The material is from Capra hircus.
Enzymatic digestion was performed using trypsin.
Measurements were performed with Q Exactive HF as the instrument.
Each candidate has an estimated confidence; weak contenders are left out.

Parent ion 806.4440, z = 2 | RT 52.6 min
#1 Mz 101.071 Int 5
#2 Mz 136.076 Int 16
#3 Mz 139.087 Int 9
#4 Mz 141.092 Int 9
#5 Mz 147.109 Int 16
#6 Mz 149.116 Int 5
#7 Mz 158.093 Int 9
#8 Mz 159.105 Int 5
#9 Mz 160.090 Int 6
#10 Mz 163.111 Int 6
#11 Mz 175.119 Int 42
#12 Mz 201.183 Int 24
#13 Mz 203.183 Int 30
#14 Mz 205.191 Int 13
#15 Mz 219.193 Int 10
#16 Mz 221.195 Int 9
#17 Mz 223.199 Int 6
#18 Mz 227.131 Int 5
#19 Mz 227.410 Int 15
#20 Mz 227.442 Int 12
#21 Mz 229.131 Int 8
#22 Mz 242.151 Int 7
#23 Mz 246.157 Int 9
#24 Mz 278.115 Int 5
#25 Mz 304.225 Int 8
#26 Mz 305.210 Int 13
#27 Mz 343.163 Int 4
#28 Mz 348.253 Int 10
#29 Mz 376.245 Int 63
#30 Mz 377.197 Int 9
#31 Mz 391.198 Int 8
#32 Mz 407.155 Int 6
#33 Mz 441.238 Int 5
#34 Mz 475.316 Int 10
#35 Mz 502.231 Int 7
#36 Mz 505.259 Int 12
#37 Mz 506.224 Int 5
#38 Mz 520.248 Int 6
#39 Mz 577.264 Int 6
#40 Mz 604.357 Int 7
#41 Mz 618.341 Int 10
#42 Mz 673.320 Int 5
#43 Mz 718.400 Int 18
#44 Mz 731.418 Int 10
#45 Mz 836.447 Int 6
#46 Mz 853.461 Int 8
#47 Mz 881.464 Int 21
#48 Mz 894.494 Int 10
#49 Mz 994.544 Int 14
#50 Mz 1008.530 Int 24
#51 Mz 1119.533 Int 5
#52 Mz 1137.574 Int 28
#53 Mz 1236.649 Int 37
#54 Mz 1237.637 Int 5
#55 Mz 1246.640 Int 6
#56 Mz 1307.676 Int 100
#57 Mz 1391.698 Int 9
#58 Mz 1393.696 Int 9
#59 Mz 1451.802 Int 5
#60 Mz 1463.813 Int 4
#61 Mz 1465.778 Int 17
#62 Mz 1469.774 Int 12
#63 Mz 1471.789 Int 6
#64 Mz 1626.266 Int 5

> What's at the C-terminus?
Arginine, R.

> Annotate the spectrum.
y1 +R at 175.119 | y2 +A at 246.157 | y3 +M at 377.197 | y4 +Q at 505.259 | y5 +I at 618.341 | y6 +L at 731.418 | y7 +Y at 894.494 | y8 +N at 1008.530 | y9 +E at 1137.574 | y10 +V at 1236.649 | b1 +(+304.21)-A at 376.245 | b2 +V at 475.316 | b3 +E at 604.357 | b4 +N at 718.400 | b5 +Y at 881.464 | b6 +L at 994.544 | y1-NH3 at 158.093 | y2-NH3 at 229.131 | a1 at 348.253 | int IQ at 242.151 | int NY at 278.115 | int VEN at 343.163 | int NYL at 391.198 | int ENY at 407.155 | int VENY at 506.224 | immonium Q at 101.071 | immonium Y at 136.076

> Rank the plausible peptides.
(+304.21)-AVENYLIQMAR (confidence 0.99)

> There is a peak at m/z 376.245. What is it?
The identity of the m/z 376.245 peak is b1: the first residue (A), charge 1+.

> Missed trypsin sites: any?
No site was missed.

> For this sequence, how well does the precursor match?
-1.4 ppm, based on a calculated m/z of 806.4451.

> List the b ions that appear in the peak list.
b1, b2, b3, b4, b5 and b6.